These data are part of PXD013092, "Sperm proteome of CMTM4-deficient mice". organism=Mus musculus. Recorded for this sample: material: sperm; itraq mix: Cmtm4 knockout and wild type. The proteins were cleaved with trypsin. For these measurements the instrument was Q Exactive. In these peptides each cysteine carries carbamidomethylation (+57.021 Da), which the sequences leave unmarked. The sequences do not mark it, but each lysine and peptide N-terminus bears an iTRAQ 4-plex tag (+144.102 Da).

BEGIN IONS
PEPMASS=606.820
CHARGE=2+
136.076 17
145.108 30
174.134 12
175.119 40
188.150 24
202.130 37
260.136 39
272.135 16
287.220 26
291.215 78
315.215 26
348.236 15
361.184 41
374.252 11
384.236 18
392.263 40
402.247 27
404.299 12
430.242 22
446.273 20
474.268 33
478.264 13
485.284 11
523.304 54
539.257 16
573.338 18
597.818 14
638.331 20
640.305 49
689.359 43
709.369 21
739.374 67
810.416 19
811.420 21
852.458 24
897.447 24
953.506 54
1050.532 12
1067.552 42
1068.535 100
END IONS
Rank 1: N[Deamidated]TIVTSYNR, probability 99%
Monoisotopic mass: 1211.6268 Da
Matched intensity: 40%
Bond coverage: 6 of 8
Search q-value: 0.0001
Source protein: Aconitate hydratase, mitochondrial (Aco2, Q99KI0)
Position in protein: 466-474
Taxon: Mus musculus
Observed mass: 1211.625 Da
Peak identities: 136.08 [imm. Y], 145.11 [tag ion], 175.12 [y1], 260.14 [b1], 272.14 [y2-17], 361.18 [b2], 446.27 [a3], 474.27 [b3], 539.26 [y4], 573.34 [b4], 597.82 [precursor-18^2+], 640.31 [y5], 739.37 [y6], 852.46 [y7], 953.51 [y8]